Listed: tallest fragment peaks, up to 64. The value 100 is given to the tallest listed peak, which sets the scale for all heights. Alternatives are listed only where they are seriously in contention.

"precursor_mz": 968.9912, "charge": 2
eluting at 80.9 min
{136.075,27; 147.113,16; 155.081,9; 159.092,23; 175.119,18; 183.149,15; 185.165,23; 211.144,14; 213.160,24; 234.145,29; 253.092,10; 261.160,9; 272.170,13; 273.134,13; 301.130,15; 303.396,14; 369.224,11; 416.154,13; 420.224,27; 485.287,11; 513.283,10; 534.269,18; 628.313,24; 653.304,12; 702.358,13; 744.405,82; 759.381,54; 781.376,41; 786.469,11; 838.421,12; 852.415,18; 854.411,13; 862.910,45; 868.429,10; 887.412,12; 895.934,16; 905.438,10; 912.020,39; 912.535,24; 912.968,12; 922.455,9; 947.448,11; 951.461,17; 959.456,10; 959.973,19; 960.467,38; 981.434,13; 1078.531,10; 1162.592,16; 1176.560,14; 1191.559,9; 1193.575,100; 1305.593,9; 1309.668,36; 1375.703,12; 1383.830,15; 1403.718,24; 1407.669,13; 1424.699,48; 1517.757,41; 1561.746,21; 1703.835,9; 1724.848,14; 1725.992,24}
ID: LVYHDFFRDPLNWSK (99%)
Monoisotopic mass: 1935.9632 Da
Precursor mass error: +2.4 ppm
Intensity explained: 74%
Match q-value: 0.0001
Organism: Homo sapiens
Stretches of unproven order: L1-V2, R8-D9, P10-L11
Interpreted peaks: Imm-Y at 136.075 | y1 at 147.113 | Imm-W at 159.092 | int. PL-CO at 183.149 | a2 at 185.165 | int. PL at 211.144 | b2 at 213.160 | y2 at 234.145 | int. HD at 253.092 | int. YH-CO at 273.134 | int. YH at 301.130 | int. YHD at 416.154 | y3 at 420.224 | a4 at 485.287 | b4 at 513.283 | y4 at 534.269 | b5 at 628.313 | b11²⁺ at 702.358 | y6 at 744.405 | b12²⁺ at 759.381 | y12²⁺ at 781.376 | b13²⁺ at 852.415 | y13-NH3²⁺ at 854.411 | y13²⁺ at 862.910 | b14-NH3²⁺ at 887.412 | b14²⁺ at 895.934 | b7 at 922.455 | precursor-H2O²⁺ at 959.973 | precursor-NH3²⁺ at 960.467 | y9 at 1162.592 | b9-NH3 at 1176.560 | b9 at 1193.575 | y10 at 1309.668 | b11 at 1403.718 | y11-NH3 at 1407.669 | y11 at 1424.699 | b12 at 1517.757 | y12 at 1561.746 | b13 at 1703.835

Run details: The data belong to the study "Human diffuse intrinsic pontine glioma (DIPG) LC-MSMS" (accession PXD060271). Species sampled: Homo sapiens. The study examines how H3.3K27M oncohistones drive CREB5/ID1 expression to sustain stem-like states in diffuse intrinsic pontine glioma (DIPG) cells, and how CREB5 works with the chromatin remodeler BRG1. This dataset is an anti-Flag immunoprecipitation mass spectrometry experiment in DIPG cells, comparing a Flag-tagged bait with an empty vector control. Experimental condition: material: cells; extract: anti-Flag immunoprecipitation. The enzyme used for digestion was trypsin. The mass spectrometer used was Q Exactive HF, with HCD as the fragmentation method.